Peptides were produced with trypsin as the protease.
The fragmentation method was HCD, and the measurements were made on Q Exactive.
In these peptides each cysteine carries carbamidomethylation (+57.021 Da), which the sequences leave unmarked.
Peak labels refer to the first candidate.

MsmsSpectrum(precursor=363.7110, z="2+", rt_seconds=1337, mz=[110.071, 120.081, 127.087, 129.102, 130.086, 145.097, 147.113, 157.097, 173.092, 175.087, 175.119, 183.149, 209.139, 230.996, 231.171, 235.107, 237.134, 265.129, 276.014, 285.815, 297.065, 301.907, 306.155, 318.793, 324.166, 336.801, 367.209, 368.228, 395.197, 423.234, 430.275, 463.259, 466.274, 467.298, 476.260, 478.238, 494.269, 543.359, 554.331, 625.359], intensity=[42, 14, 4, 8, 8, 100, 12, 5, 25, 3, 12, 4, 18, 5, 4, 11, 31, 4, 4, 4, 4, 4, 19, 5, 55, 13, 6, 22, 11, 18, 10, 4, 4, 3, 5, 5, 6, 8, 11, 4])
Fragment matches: Imm-H 110.071, a2 145.097, b2 173.092, int(VH-CO) 209.139, y2 231.171, int(VH) 237.134, int(SVH-H2O) 306.155, int(SVH) 324.166, y3 368.228, int(SVHV) 423.234, y4 467.298, b5-H2O 478.238, y5 554.331, y6 625.359
Peptide call: TASVHVL (98%)
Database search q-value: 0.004
Neutral mass: 725.407 Da
Specificity: one end was not made by the enzyme